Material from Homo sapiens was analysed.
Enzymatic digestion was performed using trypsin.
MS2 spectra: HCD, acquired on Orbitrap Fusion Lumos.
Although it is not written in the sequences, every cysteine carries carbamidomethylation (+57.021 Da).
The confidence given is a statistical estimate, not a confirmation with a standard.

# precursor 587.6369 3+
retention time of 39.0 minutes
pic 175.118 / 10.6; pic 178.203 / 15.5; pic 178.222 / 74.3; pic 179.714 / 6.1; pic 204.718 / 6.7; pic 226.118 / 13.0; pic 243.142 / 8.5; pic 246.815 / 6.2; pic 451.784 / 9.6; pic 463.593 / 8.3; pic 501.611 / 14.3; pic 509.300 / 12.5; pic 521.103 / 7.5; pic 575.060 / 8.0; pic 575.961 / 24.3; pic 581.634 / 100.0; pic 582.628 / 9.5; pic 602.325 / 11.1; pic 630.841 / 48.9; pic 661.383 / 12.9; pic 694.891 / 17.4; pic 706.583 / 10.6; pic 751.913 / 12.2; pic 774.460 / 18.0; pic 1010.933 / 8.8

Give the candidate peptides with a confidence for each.
EENKGGEDKLK[+114.0429]MIR
ID confidence: 99%

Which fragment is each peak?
[(175.118, "y1"), (661.383, "y4"), (774.460, "y5"), (451.784, "y6^2"), (509.300, "y7^2"), (602.325, "y9^2"), (630.841, "y10^2"), (694.891, "y11^2"), (463.593, "y11^3"), (751.913, "y12^2"), (501.611, "y12^3"), (581.634, "precursor-18^3")]